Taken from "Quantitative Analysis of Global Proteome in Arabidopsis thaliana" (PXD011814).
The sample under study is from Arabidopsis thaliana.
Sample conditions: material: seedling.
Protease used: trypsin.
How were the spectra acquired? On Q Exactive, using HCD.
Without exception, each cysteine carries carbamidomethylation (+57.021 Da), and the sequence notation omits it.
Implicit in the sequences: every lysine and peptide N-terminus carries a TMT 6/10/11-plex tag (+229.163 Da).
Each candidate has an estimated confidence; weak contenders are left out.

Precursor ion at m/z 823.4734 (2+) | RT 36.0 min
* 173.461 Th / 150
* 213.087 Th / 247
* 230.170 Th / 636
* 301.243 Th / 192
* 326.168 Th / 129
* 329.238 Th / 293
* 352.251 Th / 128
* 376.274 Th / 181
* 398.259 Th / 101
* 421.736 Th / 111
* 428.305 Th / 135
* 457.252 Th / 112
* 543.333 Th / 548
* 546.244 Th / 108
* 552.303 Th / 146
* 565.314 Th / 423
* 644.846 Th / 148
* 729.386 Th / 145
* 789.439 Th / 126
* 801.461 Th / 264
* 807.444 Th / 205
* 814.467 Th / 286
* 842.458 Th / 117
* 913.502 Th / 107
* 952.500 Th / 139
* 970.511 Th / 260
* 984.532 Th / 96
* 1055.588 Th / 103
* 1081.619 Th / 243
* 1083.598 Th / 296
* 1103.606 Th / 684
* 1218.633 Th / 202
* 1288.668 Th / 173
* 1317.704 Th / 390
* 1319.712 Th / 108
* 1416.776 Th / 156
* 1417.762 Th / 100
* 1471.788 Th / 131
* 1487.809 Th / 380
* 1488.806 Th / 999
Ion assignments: no assignments
Best hit: none found
Precursor neutral mass: 1644.932 Da